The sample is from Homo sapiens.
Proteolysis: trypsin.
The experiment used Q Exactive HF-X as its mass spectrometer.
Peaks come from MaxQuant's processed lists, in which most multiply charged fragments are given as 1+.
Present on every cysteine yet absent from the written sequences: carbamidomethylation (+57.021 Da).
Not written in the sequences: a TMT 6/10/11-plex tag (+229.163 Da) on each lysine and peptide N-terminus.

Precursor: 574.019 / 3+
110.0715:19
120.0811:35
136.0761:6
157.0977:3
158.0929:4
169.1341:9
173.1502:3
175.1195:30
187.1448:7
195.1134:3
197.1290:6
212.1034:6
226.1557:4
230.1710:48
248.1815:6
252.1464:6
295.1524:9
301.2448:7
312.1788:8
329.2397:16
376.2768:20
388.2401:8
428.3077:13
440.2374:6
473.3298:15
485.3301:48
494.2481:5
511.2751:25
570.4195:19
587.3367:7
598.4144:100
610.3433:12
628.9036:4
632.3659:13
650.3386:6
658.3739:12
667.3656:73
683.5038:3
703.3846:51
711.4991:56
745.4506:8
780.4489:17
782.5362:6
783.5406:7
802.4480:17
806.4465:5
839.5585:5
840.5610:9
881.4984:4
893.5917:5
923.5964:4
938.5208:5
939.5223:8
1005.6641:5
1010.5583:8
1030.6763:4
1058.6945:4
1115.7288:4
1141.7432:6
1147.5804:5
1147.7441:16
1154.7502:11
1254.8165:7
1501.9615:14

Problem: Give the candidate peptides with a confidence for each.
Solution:
  VVGLLAGTLGVAQHR, probability 99%

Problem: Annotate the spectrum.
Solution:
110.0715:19 [immonium H]
120.0811:35 [?]
136.0761:6 [?]
157.0977:3 [int(VG)]
158.0929:4 [y1-NH3]
169.1341:9 [?]
173.1502:3 [?]
175.1195:30 [y1]
187.1448:7 [?]
195.1134:3 [?]
197.1290:6 [?]
212.1034:6 [?]
226.1557:4 [?]
230.1710:48 [tag ion]
248.1815:6 [?]
252.1464:6 [?]
295.1524:9 [y2-NH3]
301.2448:7 [a1]
312.1788:8 [y2]
329.2397:16 [b1]
376.2768:20 [?]
388.2401:8 [?]
428.3077:13 [b2]
440.2374:6 [y3]
473.3298:15 [?]
485.3301:48 [b3]
494.2481:5 [y4-NH3]
511.2751:25 [y4]
570.4195:19 [a4]
587.3367:7 [?]
598.4144:100 [b4]
610.3433:12 [y5]
628.9036:4 [?]
632.3659:13 [?]
650.3386:6 [y6-NH3]
658.3739:12 [?]
667.3656:73 [y6]
683.5038:3 [a5]
703.3846:51 [?]
711.4991:56 [b5]
745.4506:8 [?]
780.4489:17 [y7]
782.5362:6 [b6]
783.5406:7 [?]
802.4480:17 [?]
806.4465:5 [?]
839.5585:5 [b7]
840.5610:9 [?]
881.4984:4 [y8]
893.5917:5 [?]
923.5964:4 [?]
938.5208:5 [y9]
939.5223:8 [?]
1005.6641:5 [?]
1010.5583:8 [?]
1030.6763:4 [?]
1058.6945:4 [?]
1115.7288:4 [?]
1141.7432:6 [?]
1147.5804:5 [?]
1147.7441:16 [?]
1154.7502:11 [?]
1254.8165:7 [?]
1501.9615:14 [?]

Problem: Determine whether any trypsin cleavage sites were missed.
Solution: Missed sites: 0.

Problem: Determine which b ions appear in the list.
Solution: b1, b2, b3, b4, b5, b6 and b7.

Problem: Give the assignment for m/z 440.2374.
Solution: That peak, m/z 440.2374, is y3: the last 3 residues (QHR), charge 1+.

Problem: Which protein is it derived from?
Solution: 2-(3-amino-3-carboxypropyl)histidine synthase subunit 2 (DPH2, Q9BQC3), residues 283 to 297.